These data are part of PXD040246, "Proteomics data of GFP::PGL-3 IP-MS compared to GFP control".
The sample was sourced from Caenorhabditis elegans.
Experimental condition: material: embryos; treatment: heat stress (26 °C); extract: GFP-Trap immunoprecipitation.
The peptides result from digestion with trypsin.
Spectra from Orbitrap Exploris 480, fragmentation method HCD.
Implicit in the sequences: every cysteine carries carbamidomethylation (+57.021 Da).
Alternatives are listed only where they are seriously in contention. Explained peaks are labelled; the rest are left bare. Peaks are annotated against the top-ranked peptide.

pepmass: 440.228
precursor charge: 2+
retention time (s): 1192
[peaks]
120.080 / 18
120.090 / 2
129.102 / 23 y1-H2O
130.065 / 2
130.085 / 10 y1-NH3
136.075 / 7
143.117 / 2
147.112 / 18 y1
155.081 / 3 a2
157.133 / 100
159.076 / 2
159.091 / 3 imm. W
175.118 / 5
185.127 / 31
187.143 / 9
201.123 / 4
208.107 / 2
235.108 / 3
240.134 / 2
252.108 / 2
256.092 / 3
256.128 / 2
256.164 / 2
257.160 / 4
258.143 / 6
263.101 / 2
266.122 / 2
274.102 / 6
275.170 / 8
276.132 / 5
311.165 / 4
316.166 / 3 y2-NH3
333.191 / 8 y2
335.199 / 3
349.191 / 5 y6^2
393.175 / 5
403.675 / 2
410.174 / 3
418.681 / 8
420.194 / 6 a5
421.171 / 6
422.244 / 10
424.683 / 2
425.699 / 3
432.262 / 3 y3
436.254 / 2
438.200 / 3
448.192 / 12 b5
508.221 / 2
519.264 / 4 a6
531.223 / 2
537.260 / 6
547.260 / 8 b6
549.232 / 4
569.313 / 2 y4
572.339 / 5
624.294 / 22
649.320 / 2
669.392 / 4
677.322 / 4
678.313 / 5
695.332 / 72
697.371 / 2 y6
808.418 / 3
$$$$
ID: [Gln->pyro-Glu]-QAAGHVWK
Posterior probability: 0.90
Not ruled out: none
Elemental formula: C41H58N12O10 | Intensity explained: 21% | Bond coverage: 5 of 7 | Taxon: Caenorhabditis elegans | Measured neutral mass: 878.441 Da | Order not shown by the fragments: Q1-A2, A3-G4